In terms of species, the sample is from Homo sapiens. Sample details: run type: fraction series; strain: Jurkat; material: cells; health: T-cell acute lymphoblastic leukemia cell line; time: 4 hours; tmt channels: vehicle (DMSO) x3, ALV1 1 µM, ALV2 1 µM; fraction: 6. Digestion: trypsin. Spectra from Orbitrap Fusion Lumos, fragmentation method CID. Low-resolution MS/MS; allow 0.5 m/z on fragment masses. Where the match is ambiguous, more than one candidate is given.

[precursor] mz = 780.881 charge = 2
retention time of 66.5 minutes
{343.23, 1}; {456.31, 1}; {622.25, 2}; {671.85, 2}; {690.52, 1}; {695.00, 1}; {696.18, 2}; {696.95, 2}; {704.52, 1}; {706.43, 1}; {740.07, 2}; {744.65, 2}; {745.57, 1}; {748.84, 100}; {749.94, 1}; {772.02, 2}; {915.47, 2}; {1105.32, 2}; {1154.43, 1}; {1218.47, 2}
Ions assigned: 772.02 -> precursor-H2O++
First choice: [TMT6plex]-LLSNM[Oxidation]MC[Carbamidomethyl]QYR (speculative); alternatively [TMT6plex]-LLSNMM[Oxidation]C[Carbamidomethyl]QYR (speculative)
The peaks do not settle the modification site.
Measured neutral mass: 1559.747 Da